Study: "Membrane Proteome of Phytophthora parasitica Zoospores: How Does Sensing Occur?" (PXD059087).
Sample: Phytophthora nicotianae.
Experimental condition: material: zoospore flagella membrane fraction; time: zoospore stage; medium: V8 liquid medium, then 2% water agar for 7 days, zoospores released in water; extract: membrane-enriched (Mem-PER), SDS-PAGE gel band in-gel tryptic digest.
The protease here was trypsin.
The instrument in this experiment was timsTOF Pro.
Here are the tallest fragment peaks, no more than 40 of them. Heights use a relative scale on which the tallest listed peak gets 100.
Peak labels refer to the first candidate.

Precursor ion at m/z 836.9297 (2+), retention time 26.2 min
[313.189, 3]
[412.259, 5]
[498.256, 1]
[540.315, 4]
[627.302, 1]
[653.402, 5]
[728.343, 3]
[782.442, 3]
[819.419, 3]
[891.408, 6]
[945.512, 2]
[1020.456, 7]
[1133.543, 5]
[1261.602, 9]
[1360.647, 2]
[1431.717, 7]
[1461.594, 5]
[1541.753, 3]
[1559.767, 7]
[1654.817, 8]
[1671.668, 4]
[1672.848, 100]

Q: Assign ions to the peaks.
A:
- 313.189: b3
- 412.259: b4
- 498.256: y4
- 540.315: b5
- 627.302: y5
- 653.402: b6
- 728.343: y6
- 782.442: b7
- 891.408: y7
- 945.512: b8
- 1020.456: y8
- 1133.543: y9
- 1261.602: y10
- 1360.647: y11
- 1431.717: y12
- 1541.753: y13-H2O
- 1559.767: y13
- 1672.848: prec

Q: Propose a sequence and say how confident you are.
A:
1) IQAVQLEYTESYTK - 99%

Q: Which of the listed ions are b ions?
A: b3, b4, b5, b6, b7 and b8.

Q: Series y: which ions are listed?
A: y4, y5, y6, y7, y8, y9, y10, y11, y12 and y13.

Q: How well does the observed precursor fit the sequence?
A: The mass error is +5.5 ppm, as the calculated m/z is 836.9251.